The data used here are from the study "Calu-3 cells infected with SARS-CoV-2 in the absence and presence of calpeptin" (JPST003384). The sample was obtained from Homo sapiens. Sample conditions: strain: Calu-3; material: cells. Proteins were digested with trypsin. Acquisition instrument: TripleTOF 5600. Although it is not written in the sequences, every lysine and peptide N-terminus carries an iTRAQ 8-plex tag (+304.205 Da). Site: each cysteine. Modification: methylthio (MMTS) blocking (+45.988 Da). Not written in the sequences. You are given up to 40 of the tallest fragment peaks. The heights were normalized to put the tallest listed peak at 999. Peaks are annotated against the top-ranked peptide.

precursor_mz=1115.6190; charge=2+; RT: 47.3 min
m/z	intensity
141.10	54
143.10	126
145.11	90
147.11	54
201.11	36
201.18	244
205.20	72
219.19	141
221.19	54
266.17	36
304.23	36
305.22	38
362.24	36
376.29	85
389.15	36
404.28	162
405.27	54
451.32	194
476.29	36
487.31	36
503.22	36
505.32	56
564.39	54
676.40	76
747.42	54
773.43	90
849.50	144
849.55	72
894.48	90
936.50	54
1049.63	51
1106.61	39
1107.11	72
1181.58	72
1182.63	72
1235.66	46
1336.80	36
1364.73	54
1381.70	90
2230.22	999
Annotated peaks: prec at 2230.22, y1 at 451.32, b1 at 404.28, b11 at 1381.70, a1 at 376.29, b4 at 676.40, prec-NH3²⁺ at 1107.11, b5 at 747.42, b11-NH3 at 1364.73, y7 at 1049.63, prec-H2O²⁺ at 1106.61, b2-H2O at 487.31
Likeliest peptide: VTNGAFTGEISPGMIK
Assignment confidence: 90%
Alternatives: -
Modifications: only the fixed ones
Elemental formula: C85[13C]14H164N24[15N]2O29S
Error: -2.4 ppm
Intensity explained: 49%
Bond coverage: 6 of 15
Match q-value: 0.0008
From protein: Triosephosphate isomerase (TPI1, P60174)
Taxon: Homo sapiens
Stretches of unproven order: T2-G4, F6-E9, I10-S11, P12-I15